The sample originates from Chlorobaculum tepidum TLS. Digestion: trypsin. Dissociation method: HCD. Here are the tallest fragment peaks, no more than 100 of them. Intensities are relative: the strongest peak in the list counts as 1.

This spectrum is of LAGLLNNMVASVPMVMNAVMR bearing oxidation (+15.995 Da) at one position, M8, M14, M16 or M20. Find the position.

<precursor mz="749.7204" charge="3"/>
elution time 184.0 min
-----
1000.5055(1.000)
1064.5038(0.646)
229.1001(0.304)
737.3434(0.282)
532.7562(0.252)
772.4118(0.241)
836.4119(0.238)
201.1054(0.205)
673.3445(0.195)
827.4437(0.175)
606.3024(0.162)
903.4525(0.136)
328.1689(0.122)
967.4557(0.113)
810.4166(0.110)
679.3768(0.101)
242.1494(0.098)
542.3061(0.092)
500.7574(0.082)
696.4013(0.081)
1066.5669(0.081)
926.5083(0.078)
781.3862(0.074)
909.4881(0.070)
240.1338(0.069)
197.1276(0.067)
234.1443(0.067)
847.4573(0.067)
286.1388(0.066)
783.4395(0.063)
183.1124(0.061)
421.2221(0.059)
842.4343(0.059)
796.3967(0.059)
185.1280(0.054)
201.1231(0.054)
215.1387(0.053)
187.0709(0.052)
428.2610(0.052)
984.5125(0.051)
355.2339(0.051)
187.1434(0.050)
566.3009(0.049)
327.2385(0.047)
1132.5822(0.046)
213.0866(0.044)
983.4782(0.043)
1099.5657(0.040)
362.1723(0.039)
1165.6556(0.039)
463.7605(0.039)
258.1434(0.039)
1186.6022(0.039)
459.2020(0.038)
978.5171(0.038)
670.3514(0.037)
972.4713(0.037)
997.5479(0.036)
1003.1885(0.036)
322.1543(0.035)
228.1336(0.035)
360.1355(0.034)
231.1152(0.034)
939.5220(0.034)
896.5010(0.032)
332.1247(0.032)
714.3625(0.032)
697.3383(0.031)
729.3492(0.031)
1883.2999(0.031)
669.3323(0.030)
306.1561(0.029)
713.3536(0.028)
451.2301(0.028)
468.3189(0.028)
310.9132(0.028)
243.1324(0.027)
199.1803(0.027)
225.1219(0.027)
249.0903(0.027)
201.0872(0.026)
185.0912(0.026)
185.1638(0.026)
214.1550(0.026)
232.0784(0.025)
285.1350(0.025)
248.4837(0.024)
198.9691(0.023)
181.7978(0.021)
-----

Site assignment: M20 (LAGLLNNMVASVPMVMNAVM[+15.9949]R). M20, not M16, is consistent with y(2) at 322.1543, y(3) at 421.2221 and y(5) at 606.3024. There is a fit between y(5) at 606.3024, y(6) at 737.3434 and y(7) at 836.4119 and M20, and none between y(5) at 606.3024, y(6) at 737.3434 and y(7) at 836.4119 and M14. Compatible with y(9)^2 at 532.7562, y(6) at 737.3434 and y(9) at 1064.5038: M20. Not compatible: M8.

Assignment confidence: 0.99
Fragment annotation: {"y(2)": 322.1543, "y(3)": 421.2221, "y(5)": 606.3024, "y(6)": 737.3434, "y(7)": 836.4119, "y(8)": 967.4557, "y(9)": 1064.5038, "y(9)^2": 532.7562, "b(2)": 185.1280, "b(3)": 242.1494, "b(4)": 355.2339, "b(5)": 468.3189, "b(7)": 696.4013, "b(8)": 827.4437, "b(9)": 926.5083, "b(10)": 997.5479, "y(4)-CH4SO": 428.2610, "y(5)-CH4SO": 542.3061, "y(6)-CH4SO": 673.3445, "y(7)-CH4SO": 772.4118, "y(8)-CH4SO": 903.4525, "y(9)-CH4SO": 1000.5055, "y(9)-CH4SO^2": 500.7574, "y(11)-CH4SO": 1186.6022, "b(7)-NH3": 679.3768, "b(8)-NH3": 810.4166, "b(9)-NH3": 909.4881, "b(11)-H2O": 1066.5669, "a(3)": 214.1550, "a(4)": 327.2385, "internal VAS-H2O": 240.1338, "internal VAS": 258.1434, "internal VPM": 328.1689, "internal NNM": 360.1355, "internal NNMV": 459.2020}